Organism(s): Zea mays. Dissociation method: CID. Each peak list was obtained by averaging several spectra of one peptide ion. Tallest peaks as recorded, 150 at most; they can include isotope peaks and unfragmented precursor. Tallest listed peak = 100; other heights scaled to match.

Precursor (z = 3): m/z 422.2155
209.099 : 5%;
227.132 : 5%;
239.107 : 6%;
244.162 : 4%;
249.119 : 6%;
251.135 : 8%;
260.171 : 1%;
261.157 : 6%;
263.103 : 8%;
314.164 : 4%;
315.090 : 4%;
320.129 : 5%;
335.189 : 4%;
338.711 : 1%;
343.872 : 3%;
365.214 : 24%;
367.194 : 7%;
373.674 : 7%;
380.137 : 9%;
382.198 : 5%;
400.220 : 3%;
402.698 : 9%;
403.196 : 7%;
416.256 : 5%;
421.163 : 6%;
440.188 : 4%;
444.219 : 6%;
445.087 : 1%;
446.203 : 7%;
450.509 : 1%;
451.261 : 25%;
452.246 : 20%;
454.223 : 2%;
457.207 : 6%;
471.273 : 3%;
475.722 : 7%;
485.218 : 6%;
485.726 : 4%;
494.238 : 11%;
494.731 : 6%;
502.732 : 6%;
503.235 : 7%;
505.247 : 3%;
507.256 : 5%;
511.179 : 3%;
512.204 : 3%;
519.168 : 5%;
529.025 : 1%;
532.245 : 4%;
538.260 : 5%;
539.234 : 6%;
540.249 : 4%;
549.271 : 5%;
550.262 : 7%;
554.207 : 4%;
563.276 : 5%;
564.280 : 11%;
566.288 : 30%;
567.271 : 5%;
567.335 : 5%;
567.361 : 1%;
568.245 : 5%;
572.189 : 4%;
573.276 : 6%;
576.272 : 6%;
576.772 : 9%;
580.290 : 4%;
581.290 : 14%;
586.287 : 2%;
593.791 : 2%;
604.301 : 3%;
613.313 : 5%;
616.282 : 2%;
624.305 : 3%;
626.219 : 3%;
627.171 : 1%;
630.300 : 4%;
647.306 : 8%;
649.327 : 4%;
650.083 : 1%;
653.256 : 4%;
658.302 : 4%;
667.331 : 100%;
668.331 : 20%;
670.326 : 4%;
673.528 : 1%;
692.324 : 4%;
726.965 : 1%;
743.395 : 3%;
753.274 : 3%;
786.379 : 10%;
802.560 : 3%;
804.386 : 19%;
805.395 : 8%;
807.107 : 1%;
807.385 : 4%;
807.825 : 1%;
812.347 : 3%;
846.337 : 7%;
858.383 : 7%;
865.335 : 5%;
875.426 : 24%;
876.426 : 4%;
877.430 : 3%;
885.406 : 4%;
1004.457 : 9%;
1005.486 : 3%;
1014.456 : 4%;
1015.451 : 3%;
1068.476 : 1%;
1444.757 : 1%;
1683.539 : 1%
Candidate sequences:
1. LFEAHTDYIR (firm, 99%)
Peaks accounted for: 209.099 -> AH internal | 239.107 -> HT internal | 261.157 -> b2 | 380.137 -> TDY internal | 402.698 -> y6++ | 403.196 -> y6++ M+1 | 451.261 -> y3 | 502.732 -> y8++ | 503.235 -> y8++ M+1 | 566.288 -> y4 | 567.271 -> y9-H2O++ | 576.272 -> y9++ | 580.290 -> b5-H2O | 649.327 -> y5-H2O | 667.331 -> y5 | 668.331 -> y5 M+1 | 786.379 -> y6-H2O | 804.386 -> y6 | 805.395 -> y6 M+1 | 875.426 -> y7 | 876.426 -> y7 M+1 | 877.430 -> y7 M+2 | 1004.457 -> y8